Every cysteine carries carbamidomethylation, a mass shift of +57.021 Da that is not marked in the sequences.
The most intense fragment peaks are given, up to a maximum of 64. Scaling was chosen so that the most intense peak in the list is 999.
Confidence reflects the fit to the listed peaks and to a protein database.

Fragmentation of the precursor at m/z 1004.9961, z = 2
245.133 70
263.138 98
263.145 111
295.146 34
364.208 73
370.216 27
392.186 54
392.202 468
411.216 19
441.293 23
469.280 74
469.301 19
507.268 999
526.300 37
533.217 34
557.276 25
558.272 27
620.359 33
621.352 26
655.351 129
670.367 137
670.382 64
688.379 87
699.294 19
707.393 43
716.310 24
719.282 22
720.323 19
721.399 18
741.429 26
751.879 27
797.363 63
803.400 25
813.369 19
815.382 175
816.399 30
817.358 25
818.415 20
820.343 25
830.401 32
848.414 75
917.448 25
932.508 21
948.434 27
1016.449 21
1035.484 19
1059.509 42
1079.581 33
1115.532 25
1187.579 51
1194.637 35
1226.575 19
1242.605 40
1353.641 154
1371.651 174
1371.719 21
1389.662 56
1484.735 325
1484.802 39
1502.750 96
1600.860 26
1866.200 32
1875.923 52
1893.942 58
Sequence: IQQVGECPFQTTIPFFP
Match confidence: confident
Not ruled out: none
Theoretical neutral mass: 2007.9764 Da
Backbone bonds with an ion: 12 of 16
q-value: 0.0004
Fragment matches:
  245.13 y2-18
  263.14 y2
  295.15 int(FF)
  370.22 b3
  392.20 y3-18
  469.28 b4
  507.27 y4
  526.30 b5
  620.36 y5
  655.35 b6
  688.38 int(PFQTTI)
  721.40 y6
  797.36 b7-18
  815.38 b7
  932.51 y8-18
  1059.51 b9
  1079.58 y9-18
  1187.58 b10
  1194.64 y10
  1371.65 b12-18
  1389.66 b12
  1484.74 b13-18
  1502.75 b13
  1875.92 b16-18
  1893.94 b16

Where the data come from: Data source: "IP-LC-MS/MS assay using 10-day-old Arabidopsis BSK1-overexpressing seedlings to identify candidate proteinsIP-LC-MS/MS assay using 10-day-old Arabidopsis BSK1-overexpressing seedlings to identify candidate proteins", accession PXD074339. Sample species: Arabidopsis thaliana. Protease for the digest: trypsin. The peptide ions were fragmented by CID; the mass spectrometer was timsTOF Pro.